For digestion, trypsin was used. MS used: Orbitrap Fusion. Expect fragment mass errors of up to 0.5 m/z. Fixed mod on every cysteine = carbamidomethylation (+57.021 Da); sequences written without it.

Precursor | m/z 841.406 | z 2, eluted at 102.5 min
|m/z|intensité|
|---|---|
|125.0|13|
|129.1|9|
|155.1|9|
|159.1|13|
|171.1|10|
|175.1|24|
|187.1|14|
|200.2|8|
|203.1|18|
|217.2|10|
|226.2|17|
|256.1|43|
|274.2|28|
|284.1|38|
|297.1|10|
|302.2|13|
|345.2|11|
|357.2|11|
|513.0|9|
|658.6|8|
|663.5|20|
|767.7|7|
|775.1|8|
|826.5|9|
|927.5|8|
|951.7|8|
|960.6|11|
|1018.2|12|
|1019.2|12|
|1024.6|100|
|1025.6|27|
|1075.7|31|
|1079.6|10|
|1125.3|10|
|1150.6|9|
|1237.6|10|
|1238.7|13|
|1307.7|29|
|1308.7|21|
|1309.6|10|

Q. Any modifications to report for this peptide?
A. No, there is none to report.

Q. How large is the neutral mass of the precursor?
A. First m/z − 1.00728, then × 2: 1680.797 Da.

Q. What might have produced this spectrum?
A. ADSTPWPTYPLMFR [99%]

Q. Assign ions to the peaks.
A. 1024.6 = y8+, 256.1 = b3-H2O+, 1307.7 = y10+, 274.2 = b3+, 1025.6 = y8+ M+1, 175.1 = y1+, 1308.7 = y10+ M+1, 663.5 = y5+, 187.1 = b2+, 357.2 = b4-H2O+, 826.5 = y6+, 513.0 = y8++, 927.5 = y7+

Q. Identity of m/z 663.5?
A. The m/z 663.5 peak is y5+, meaning the last 5 residues (PLMFR), charge 1+.